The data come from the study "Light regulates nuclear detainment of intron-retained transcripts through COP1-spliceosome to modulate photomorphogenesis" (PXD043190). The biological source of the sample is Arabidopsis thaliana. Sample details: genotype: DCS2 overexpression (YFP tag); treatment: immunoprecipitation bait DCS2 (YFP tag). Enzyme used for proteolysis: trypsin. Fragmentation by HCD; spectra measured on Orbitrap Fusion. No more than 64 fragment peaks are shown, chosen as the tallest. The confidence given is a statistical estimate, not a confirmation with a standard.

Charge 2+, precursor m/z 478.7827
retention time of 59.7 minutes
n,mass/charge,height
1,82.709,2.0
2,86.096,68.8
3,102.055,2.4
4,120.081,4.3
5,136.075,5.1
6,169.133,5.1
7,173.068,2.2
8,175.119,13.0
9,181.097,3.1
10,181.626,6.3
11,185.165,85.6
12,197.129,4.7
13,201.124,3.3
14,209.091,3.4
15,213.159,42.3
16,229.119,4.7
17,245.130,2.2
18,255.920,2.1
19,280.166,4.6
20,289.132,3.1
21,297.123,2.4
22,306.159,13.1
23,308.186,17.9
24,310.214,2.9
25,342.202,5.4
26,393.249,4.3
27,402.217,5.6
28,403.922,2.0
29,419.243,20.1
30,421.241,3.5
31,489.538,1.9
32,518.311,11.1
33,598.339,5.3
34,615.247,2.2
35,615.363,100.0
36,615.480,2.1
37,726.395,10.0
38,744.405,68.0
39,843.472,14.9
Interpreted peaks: y1 175.12, y2 306.16, y3 419.24, y4 518.31, y5 615.36, y5^2 308.19, y6 744.41, y7 843.47, b2 213.16, b3 342.20, y2-NH3 289.13, y3-NH3 402.22, y5-NH3 598.34, y6-H2O 726.40, b4-H2O 421.24, a2 185.17, int PV-CO 169.13, int PV 197.13, int VE-CO 201.12, int VE 229.12, int LM 245.13, int PVL 310.21, Imm-L/I 86.10, Imm-E 102.06
Putative IDs:
  IVEPVLMR 99%
PTMs: none | Calculated monoisotopic mass: 955.5525 Da | Precursor error: -1.7 ppm | Backbone bonds with an ion: 7 of 7 | Order not fixed by the main ion series: none